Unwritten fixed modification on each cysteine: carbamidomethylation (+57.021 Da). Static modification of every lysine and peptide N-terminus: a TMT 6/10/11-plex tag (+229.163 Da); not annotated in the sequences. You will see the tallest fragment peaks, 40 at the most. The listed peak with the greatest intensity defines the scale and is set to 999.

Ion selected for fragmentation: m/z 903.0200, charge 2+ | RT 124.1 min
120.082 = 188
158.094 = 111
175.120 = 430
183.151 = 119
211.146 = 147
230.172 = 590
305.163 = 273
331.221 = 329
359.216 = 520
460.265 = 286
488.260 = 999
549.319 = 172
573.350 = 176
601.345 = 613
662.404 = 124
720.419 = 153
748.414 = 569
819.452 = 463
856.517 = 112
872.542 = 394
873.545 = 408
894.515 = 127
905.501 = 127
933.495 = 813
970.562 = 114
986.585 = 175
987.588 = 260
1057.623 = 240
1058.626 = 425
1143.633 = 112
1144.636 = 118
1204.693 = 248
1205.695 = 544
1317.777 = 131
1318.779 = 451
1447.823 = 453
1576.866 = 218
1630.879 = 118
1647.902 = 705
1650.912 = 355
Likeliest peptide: EELFANPLLGGIFR (0.99)
Modified residues: only the fixed ones
Chemical formula: C82[13C]4H134N19[15N]O22
Share of listed intensity explained: 70%
Species: Desulfitobacterium hafniense
Measured neutral mass: 1804.025 Da
Interpreted peaks: 488.26 b_2; 933.50 b_6; 601.35 b_3; 230.17 intact tag; 748.41 b_4; 359.22 b_1; 819.45 b_5; 175.12 y_1; 873.55 y_8 M+1; 872.54 y_8; 331.22 a_1; 460.27 a_2; 305.16 y_2-NH3; 1204.69 y_11; 1057.62 y_10; 120.08 Imm-F; 573.35 a_3; 986.59 y_9; 549.32 y_5; 720.42 a_4; 211.15 int(PL); 1317.78 y_12; 905.50 a_6; 662.40 y_6; 183.15 int(PL-CO); 1144.64 b_8 M+1; 1143.63 b_8; 158.09 y_1-NH3

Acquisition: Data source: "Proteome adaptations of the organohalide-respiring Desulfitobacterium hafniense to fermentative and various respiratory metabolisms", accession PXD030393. The analysed material came from Desulfitobacterium hafniense DCB-2. Sample details: strain: DCB-2; material: cells; extract: OFF-Gel peptide fraction; fraction: 02. The digesting enzyme was trypsin. Fragmentation by HCD; spectra measured on Orbitrap Fusion Lumos.